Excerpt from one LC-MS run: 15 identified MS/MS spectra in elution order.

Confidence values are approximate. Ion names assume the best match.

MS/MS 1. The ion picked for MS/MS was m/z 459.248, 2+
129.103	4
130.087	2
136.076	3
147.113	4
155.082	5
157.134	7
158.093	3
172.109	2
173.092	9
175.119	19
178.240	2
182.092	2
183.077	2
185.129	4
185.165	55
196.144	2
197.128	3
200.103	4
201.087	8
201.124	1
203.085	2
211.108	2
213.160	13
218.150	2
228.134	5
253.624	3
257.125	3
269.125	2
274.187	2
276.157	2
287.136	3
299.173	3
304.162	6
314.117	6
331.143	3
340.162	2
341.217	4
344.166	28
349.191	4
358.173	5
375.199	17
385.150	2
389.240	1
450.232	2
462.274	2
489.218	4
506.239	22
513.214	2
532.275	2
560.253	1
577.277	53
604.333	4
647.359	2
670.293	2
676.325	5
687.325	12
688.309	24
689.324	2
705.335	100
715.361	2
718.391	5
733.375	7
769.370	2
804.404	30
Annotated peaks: {"705.335": "y6", "185.165": "a2", "577.277": "y5", "804.404": "y7", "344.166": "y6-H2O^2", "688.309": "y6-NH3", "506.239": "y4", "175.119": "y1", "375.199": "y3", "213.160": "b2", "687.325": "y6-H2O", "304.162": "y2", "228.134": "int VQ", "358.173": "y3-NH3", "200.103": "int QA", "489.218": "y4-NH3", "341.217": "b3", "158.093": "y1-NH3", "331.143": "int QAM", "299.173": "int VQA", "287.136": "y2-NH3", "253.624": "y4^2", "203.085": "int AM", "172.109": "int QA-CO", "560.253": "y5-NH3"}
Top candidate: IVQAMAER [very strong, 99%]
Probable co-eluting peptide: AEANAIMAK/2 at m/z 459.74, with y1 147.113, b2 201.087, y2 218.150, y3 349.191, y4 462.274, y6 647.359, y7 718.391

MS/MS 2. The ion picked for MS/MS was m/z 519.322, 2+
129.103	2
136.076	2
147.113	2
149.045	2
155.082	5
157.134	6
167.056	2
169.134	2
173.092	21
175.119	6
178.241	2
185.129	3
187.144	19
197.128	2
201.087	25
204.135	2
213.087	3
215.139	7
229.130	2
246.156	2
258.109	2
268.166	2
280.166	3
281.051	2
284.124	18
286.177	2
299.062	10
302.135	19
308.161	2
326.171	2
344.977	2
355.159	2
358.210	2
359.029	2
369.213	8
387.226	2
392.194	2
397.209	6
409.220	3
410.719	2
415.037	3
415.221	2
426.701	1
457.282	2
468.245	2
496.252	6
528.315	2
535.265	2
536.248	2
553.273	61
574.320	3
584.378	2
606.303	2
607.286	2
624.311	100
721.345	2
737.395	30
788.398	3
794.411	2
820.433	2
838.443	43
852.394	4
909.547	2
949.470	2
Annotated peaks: {"129.103": "y1-H2O", "909.547": "y9", "204.135": "y2", "147.113": "y1", "584.378": "y6"}
Top candidate: KPLDPAVLGK [strong, 90%]
Probable co-eluting peptide: AETLAGSYAR/2 at m/z 519.76, with y1 175.119, b2 201.087, y2 246.156, b3 302.135, y3 409.220, b4 415.221, y4 496.252, y5 553.273, y6 624.311, y7 737.395, y8 838.443

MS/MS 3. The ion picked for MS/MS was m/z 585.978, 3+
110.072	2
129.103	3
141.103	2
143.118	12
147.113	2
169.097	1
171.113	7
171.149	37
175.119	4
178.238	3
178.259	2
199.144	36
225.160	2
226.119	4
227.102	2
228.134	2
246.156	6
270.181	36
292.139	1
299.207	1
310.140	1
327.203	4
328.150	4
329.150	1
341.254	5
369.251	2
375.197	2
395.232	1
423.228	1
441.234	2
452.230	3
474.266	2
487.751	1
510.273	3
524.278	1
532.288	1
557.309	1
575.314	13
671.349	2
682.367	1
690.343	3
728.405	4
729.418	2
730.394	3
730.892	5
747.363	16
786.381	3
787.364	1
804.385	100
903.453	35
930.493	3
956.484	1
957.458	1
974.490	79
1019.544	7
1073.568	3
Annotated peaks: {"1019.544": "y9", "728.405": "y6", "510.273": "y9^2", "730.394": "y13^2", "129.103": "y1-H2O", "110.072": "H immonium", "141.103": "a2", "147.113": "y1", "395.232": "y3", "532.288": "y4", "169.097": "b2"}
Top candidate: APQPETIPGHPVHTFK [strong, 90%]
Probable co-eluting peptide: VVAVGGDTVEAR/2 at m/z 586.82, with y1 175.119, b2 199.144, y2 246.156, b3 270.181, b4 369.251, y3 375.197, y4 474.266, y5 575.314, y6 690.343, y7 747.363, y8 804.385, y9 903.453, y10 974.490

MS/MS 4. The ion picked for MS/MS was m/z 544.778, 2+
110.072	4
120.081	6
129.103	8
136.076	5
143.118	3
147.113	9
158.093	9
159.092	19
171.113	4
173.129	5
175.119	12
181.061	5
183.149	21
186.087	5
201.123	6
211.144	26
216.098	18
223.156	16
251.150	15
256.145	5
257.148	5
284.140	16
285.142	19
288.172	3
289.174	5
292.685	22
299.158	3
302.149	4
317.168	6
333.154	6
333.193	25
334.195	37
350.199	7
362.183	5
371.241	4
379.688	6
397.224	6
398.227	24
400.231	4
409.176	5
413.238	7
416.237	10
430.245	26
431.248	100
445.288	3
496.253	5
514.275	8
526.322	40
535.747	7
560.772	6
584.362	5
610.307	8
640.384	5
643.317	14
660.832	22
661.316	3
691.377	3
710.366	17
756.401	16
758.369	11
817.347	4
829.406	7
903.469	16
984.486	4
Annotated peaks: {"756.401": "y6", "903.469": "y7", "643.317": "y5", "175.119": "y1", "158.093": "a2", "514.275": "y4", "120.081": "F immonium", "333.154": "b3", "186.087": "b2", "400.231": "y3"}
Top candidate: NAFIENPQR [strong, 90%]

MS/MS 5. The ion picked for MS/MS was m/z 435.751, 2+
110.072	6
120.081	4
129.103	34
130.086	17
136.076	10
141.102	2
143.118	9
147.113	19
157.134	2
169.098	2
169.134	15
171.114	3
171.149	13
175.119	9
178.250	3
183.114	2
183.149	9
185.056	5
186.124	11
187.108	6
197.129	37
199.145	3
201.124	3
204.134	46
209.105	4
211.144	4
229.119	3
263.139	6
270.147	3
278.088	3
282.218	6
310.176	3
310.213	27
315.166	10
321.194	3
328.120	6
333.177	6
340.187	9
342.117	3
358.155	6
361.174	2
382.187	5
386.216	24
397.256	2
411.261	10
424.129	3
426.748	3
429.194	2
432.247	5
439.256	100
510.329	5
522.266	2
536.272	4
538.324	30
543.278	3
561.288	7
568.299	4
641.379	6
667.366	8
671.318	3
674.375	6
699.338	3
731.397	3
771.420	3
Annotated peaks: {"439.256": "b4", "204.134": "y2", "197.129": "int PV", "129.103": "y1-H2O", "310.213": "b3", "147.113": "y1", "130.086": "y1-NH3", "169.134": "int PV-CO", "186.124": "y2-H2O", "411.261": "a4", "183.149": "a2", "667.366": "b6", "561.288": "y5", "187.108": "y2-NH3", "282.218": "a3", "432.247": "y4", "211.144": "b2", "426.748": "prec-H2O^2", "201.124": "int VE-CO", "543.278": "y5-H2O", "229.119": "int VE"}
Top candidate: LPVEIDGK [strong, 90%]

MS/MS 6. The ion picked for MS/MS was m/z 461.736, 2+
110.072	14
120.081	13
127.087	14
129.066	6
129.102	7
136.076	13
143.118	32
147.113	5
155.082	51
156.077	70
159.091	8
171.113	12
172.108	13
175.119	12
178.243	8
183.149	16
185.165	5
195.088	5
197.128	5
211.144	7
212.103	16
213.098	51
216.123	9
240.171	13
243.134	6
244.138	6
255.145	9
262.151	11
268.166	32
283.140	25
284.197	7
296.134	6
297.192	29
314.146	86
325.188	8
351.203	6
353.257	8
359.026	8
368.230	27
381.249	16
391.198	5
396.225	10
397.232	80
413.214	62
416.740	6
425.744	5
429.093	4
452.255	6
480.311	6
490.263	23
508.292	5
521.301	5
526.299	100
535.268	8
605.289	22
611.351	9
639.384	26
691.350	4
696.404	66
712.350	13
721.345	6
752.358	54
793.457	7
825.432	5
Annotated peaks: {"752.358": "y6", "143.118": "a2", "490.263": "y4", "605.289": "y5", "120.081": "F immonium", "175.119": "y1", "171.113": "b2", "262.151": "y2", "244.138": "y2-H2O", "391.198": "y3"}
Top candidate: AVFDVESR [very strong, 99%]

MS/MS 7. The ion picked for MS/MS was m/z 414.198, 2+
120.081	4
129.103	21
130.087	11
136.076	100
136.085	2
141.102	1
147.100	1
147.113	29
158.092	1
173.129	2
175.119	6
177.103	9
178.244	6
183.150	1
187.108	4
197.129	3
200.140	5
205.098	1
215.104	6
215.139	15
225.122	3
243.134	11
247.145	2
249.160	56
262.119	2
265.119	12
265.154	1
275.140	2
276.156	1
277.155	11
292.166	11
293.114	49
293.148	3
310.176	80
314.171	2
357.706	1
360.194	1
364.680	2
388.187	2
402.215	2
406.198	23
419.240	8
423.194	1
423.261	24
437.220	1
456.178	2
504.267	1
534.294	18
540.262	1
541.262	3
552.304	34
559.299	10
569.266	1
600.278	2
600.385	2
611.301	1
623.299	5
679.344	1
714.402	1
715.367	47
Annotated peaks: {"559.299": "y5-CH4SO", "177.103": "a2", "419.240": "y3", "175.119": "y1", "623.299": "y5", "120.081": "F immonium", "262.119": "b3", "402.215": "y3-NH3", "205.098": "b2", "158.092": "y1-NH3"}
Top candidate: GFGM[Oxidation]PFR [strong, 90%]

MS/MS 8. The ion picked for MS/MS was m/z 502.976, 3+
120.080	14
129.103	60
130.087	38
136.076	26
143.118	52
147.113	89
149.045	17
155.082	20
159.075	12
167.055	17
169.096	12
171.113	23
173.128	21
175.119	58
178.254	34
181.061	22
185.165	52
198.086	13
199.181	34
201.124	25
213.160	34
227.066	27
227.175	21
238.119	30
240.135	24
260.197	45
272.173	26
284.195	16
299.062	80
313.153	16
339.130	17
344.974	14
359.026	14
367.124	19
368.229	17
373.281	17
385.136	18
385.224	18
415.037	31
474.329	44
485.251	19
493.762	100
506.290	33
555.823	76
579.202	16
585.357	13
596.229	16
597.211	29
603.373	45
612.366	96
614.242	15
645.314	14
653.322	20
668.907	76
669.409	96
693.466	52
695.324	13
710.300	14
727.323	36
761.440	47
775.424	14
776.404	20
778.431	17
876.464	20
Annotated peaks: {"669.409": "y12^2 iso1", "612.366": "y11^2", "555.823": "y10^2", "668.907": "y12^2", "175.119": "y1", "143.118": "a2", "506.290": "y9^2", "171.113": "b2", "385.224": "y7^2", "284.195": "b3"}
Top candidate: AVILVLEGGRPVQR [strong, 90%]

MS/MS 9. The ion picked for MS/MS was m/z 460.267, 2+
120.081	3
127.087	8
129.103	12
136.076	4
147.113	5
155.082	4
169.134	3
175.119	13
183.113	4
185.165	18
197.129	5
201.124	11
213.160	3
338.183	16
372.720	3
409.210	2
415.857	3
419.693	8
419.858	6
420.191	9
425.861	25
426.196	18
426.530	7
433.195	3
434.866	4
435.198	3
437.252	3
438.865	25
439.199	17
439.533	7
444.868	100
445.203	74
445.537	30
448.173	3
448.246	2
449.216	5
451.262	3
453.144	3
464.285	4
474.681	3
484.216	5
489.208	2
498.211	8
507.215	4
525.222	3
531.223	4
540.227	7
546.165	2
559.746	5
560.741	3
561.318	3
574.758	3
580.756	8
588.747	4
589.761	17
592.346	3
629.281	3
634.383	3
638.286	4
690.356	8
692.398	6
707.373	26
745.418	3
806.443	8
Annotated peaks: {"338.183": "y6-NH3^2", "129.103": "y1-H2O", "806.443": "y7", "692.398": "y6", "147.113": "y1", "120.081": "F immonium", "451.262": "prec-H2O^2", "409.210": "y3"}
Top candidate: LNAIVFDK [strong, 90%]

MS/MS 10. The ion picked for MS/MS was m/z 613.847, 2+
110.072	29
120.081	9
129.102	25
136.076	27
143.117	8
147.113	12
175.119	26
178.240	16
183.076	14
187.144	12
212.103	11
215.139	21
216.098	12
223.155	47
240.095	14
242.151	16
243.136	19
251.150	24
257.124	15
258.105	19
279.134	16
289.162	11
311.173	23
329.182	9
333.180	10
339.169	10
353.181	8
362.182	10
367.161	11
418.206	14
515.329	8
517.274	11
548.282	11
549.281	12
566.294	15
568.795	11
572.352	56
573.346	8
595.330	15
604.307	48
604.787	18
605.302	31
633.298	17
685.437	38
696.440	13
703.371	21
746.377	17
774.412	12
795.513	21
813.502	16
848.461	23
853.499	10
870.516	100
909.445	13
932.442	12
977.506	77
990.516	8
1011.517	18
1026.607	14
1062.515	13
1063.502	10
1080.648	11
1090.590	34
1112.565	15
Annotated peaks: {"870.516": "y9", "572.352": "y6", "685.437": "y7", "175.119": "y1", "258.105": "b3", "242.151": "int IGA", "813.502": "y8", "1026.607": "y11", "183.076": "b2-H2O", "240.095": "b3-H2O", "339.169": "b4-H2O", "515.329": "y5"}
Top candidate: EAGVGQIGAGLVR [very strong, 99%]
Probable co-eluting peptide: VDHTLPGPDMAVSVEGGR/3 at m/z 612.97, with y3 289.162, y4 418.206, y5 517.274, b5 566.294, y6 604.307, y7 703.371, y8 774.412, b9 932.442

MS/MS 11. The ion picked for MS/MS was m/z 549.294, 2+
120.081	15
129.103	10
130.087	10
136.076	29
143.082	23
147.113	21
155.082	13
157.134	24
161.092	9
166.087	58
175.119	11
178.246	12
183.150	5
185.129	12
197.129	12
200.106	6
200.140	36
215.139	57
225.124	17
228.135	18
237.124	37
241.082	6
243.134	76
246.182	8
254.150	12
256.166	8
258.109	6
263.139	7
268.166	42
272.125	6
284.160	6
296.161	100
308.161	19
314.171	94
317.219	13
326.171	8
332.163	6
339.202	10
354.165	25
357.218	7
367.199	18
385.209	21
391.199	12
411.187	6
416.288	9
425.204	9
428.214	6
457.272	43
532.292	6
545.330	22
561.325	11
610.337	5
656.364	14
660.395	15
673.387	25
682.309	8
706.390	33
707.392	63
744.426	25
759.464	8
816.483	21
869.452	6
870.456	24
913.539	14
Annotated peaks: {"354.165": "b3", "673.387": "y6", "744.426": "y7", "545.330": "y5", "147.113": "y1", "656.364": "y6-NH3", "317.219": "y3", "129.103": "y1-H2O", "130.087": "y1-NH3", "416.288": "y4", "425.204": "b4", "682.309": "b6", "326.171": "a3", "246.182": "y2", "241.082": "b2"}
Top candidate: [Gln->pyro-Glu]-QELAQEVAVK [very strong, 99%]
Probable co-eluting peptide: ALPGVVALTEK/2 at m/z 549.33, with b2 185.129, b4 339.202, y5 561.325, y6 660.395, y7 759.464, y8 816.483, y9 913.539

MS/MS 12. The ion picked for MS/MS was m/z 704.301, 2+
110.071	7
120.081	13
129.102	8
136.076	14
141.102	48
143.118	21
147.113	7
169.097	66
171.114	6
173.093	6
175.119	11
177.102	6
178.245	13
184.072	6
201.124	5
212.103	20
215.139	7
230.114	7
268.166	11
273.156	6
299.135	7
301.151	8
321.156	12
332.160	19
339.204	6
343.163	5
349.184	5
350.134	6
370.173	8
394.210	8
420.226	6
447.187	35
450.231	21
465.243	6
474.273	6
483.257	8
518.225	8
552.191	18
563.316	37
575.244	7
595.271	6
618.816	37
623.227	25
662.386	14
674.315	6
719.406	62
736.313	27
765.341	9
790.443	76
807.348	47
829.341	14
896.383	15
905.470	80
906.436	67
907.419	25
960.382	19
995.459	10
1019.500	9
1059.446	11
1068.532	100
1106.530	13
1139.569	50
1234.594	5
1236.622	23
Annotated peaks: {"960.382": "y8", "896.383": "y8-CH4SO", "829.341": "y7", "120.081": "F immonium", "1059.446": "y9", "765.341": "y7-CH4SO", "129.102": "y1-H2O", "147.113": "y1", "184.072": "b3-H2O", "595.271": "y5"}
Top candidate: GSGFVMSM[Oxidation]GFDEK [strong, 90%]

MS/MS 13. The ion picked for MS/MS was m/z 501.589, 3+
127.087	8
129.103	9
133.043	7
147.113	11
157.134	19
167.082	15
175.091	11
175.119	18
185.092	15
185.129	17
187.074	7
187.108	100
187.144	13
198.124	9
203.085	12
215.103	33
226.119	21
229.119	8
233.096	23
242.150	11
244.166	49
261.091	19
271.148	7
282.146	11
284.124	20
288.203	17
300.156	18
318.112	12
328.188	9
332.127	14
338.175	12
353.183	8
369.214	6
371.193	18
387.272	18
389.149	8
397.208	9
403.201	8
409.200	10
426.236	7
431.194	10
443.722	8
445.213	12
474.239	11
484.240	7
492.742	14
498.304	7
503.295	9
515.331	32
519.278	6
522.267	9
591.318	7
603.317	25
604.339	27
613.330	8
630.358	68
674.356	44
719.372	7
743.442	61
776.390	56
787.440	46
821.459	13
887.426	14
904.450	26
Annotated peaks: {"821.459": "y7", "147.113": "y1", "129.103": "y1-H2O", "522.267": "b5", "133.043": "C(cam) immonium"}
Top candidate: EHAALC[Carbamidomethyl]PMYLGIK [strong, 90%]
Probable co-eluting peptide: EMLDQVLR/2 at m/z 502.27, with y1 175.119, b2 261.091, y2 288.203, y3 387.272, y4 515.331, y5 630.358, y6 743.442

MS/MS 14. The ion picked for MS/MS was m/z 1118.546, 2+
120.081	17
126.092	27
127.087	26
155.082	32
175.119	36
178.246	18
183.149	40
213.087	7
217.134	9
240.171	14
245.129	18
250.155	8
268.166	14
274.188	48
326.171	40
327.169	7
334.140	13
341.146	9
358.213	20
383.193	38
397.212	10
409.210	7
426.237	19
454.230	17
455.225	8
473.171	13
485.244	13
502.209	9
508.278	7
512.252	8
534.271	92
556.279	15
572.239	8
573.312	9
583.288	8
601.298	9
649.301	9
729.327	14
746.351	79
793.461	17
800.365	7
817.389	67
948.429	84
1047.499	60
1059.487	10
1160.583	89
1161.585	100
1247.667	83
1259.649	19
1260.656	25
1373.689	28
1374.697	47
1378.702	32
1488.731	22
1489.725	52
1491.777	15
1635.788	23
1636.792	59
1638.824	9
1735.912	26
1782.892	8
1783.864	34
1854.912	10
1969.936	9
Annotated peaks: {"1161.585": "y10 iso1", "534.271": "y4", "1160.583": "y10", "948.429": "y8", "746.351": "y6", "817.389": "y7", "1047.499": "y9", "274.188": "y2", "326.171": "int PID", "383.193": "b4", "175.119": "y1", "155.082": "b2", "1373.689": "y12", "127.087": "a2", "1260.656": "y11 iso1", "1635.788": "y14", "1488.731": "y13", "426.237": "a5", "1259.649": "y11", "120.081": "F immonium", "454.230": "b5", "729.327": "y6-NH3", "268.166": "b3", "240.171": "a3", "473.171": "int PDME", "334.140": "int DAF", "397.212": "int PIDA", "1059.487": "b10-NH3", "601.298": "b6", "649.301": "y5", "250.155": "b3-H2O", "583.288": "b6-H2O", "572.239": "int PDMEV", "213.087": "int PD", "800.365": "y7-NH3"}
Top candidate: GPIDAFFDNVLVMAPDMEVR [very strong, 99%]

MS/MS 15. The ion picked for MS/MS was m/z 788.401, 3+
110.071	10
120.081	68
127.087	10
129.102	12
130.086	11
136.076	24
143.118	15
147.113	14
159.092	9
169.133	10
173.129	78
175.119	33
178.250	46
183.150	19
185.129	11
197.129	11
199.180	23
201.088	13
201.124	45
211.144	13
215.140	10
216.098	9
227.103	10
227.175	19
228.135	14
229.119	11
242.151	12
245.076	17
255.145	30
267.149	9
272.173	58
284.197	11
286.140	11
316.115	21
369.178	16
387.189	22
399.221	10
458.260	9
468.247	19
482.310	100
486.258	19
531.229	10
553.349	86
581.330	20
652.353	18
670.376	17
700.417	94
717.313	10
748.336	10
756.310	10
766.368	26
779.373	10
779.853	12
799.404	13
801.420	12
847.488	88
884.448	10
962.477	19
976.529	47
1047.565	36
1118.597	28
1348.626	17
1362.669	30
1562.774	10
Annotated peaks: {"482.310": "y4", "700.417": "y6", "847.488": "y7", "553.349": "y5", "173.129": "a2", "120.081": "F immonium", "272.173": "y2", "976.529": "y8", "201.124": "b2", "1047.565": "y9", "175.119": "y1", "1362.669": "y12", "255.145": "y2-NH3", "1118.597": "y10", "387.189": "b4", "316.115": "int DEA", "581.330": "b6-H2O", "486.258": "b5", "468.247": "b5-H2O", "183.150": "int PI-CO", "245.076": "int DE", "670.376": "b7", "369.178": "b4-H2O", "211.144": "int PI", "201.088": "int EA", "801.420": "b8", "286.140": "int ADV", "284.197": "int VLA", "185.129": "int IA", "884.448": "b9-H2O", "1562.774": "y14", "458.260": "a5"}
Top candidate: SIADVLAMTVDEAAEFFAPIPR [very strong, 99%]

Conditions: Organism of origin: Moorella thermoacetica ATCC 39073. Proteins extracted with 1% SDS and 8 M urea, sonicated, trypsin digested, C18 spin column cleanup; EASY-nano-LC 1200 coupled to Orbitrap Fusion Lumos, DDA, label-free. The sample: strain: ATCC 39073. Digestion: trypsin. MS2 spectra: HCD, acquired on Orbitrap Fusion Lumos.